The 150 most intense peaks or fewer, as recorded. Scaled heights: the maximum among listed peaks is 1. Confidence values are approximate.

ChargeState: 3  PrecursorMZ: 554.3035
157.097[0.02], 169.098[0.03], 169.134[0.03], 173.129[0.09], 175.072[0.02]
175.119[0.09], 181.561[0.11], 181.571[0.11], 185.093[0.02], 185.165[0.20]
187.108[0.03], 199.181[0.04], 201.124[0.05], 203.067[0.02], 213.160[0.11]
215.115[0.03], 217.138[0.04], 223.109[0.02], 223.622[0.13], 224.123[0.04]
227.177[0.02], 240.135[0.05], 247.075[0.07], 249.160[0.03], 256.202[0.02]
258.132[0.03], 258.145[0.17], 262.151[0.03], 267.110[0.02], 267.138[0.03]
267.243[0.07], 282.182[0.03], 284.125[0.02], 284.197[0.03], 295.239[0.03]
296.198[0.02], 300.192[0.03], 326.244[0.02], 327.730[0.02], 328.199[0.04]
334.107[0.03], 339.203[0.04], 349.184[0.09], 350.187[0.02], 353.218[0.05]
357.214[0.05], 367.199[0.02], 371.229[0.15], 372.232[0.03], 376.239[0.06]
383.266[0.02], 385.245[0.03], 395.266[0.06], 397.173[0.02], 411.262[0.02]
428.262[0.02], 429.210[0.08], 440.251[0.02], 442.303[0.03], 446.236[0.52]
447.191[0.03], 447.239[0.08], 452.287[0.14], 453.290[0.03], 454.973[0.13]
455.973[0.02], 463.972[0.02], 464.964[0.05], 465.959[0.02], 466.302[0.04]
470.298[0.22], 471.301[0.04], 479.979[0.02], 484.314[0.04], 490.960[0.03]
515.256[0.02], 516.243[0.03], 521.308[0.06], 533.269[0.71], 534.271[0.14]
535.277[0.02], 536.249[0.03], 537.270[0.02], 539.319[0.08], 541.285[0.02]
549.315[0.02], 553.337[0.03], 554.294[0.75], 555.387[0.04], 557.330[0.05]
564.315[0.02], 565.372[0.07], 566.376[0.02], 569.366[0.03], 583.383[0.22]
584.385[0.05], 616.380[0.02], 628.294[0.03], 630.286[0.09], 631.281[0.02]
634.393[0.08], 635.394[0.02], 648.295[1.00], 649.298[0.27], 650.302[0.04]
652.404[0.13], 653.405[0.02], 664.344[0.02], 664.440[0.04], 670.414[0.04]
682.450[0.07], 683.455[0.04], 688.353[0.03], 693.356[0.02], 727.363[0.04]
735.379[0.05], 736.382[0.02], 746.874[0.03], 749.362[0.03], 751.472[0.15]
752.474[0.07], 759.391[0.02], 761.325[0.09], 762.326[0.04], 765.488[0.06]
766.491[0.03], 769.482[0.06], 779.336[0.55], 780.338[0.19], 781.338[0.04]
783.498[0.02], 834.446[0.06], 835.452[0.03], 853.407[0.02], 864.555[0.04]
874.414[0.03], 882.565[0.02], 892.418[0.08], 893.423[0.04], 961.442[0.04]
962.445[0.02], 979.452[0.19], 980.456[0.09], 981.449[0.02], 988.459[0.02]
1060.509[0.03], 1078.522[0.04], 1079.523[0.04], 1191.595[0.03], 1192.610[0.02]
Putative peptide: LVSK[Acetyl]LVSLMDSPSSR - 0.99
PTMs: acetylation on K4; Elemental formula: C71H125N19O24S; Explained intensity: 71%; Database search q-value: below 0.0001; Protein match: Vacuolar protein 8 (VAC8, P39968); Residues: 252-266; Taxon: Saccharomyces cerevisiae; Observed mass: 1659.889 Da
Explained peaks:
| m/z | ion |
|---|---|
| 157.10 | int(SP-CO) |
| 169.10 | int(VS-H2O) |
| 173.13 | int(SL-CO) |
| 175.07 | int(SS) |
| 175.12 | y1 |
| 185.09 | int(SP) |
| 185.17 | a2 |
| 187.11 | int(VS) |
| 201.12 | int(SL) |
| 203.07 | int(DS) |
| 213.16 | b2 |
| 223.62 | y4(2+) |
| 224.12 | y4(2+) M+1 |
| 240.14 | int(SK[Acetyl]-H2O) |
| 247.08 | int(MD) |
| 256.20 | int(K[Acetyl]L-CO) |
| 258.13 | y5-H2O(2+) |
| 258.15 | int(SK[Acetyl]) |
| 262.15 | y2 |
| 267.14 | y5(2+) |
| 282.18 | b3-H2O |
| 284.20 | int(K[Acetyl]L) |
| 300.19 | b3 |
| 334.11 | int(MDS) |
| 339.20 | int(VSK[Acetyl]-H2O) |
| 349.18 | y3 |
| 350.19 | y3 M+1 |
| 353.22 | int(SK[Acetyl]L-H2O) |
| 357.21 | int(VSK[Acetyl]) |
| 371.23 | int(SK[Acetyl]L) |
| 372.23 | int(SK[Acetyl]L) M+1 |
| 376.24 | b7-H2O(2+) |
| 383.27 | int(K[Acetyl]LV) |
| 385.25 | b7(2+) |
| 429.21 | y4-NH3 |
| 442.30 | a4 |
| 446.24 | y4 |
| 447.19 | int(SLMD) |
| 447.24 | y4 M+1 |
| 452.29 | b4-H2O |
| 453.29 | b4-H2O M+1 |
| 470.30 | b4 |
| 471.30 | b4 M+1 |
| 515.26 | y5-H2O |
| 516.24 | y5-NH3 |
| 533.27 | y5 |
| 534.27 | y5 M+1 |
| 535.28 | y5 M+2 |
| 555.39 | a5 |
| 565.37 | b5-H2O |
| 566.38 | b5-H2O M+1 |
| 583.38 | b5 |
| 584.39 | b5 M+1 |
| 630.29 | y6-H2O |
| 648.30 | y6 |
| 649.30 | y6 M+1 |
| 650.30 | y6 M+2 |
| 664.44 | b6-H2O |
| 682.45 | b6 |
| 683.46 | b6 M+1 |
| 735.38 | b14-NH3(2+) |
| 751.47 | b7-H2O |
| 752.47 | b7-H2O M+1 |
| 761.33 | y7-H2O |
| 762.33 | y7-H2O M+1 |
| 769.48 | b7 |
| 779.34 | y7 |
| 780.34 | y7 M+1 |
| 781.34 | y7 M+2 |
| 864.56 | b8-H2O |
| 874.41 | y8-H2O |
| 882.57 | b8 |
| 892.42 | y8 |
| 893.42 | y8 M+1 |
| 961.44 | y9-H2O |
| 962.45 | y9-H2O M+1 |
| 979.45 | y9 |
| 980.46 | y9 M+1 |
| 1060.51 | y10-H2O |
| 1078.52 | y10 |
| 1079.52 | y10 M+1 |
| 1191.60 | y11 |

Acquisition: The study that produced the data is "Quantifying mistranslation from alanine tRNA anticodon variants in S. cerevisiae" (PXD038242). Sample organism: Saccharomyces cerevisiae. Sample conditions: material: cells; medium: medium lacking leucine and uracil. Protease used: trypsin. Instrument and fragmentation method: Orbitrap Eclipse, HCD.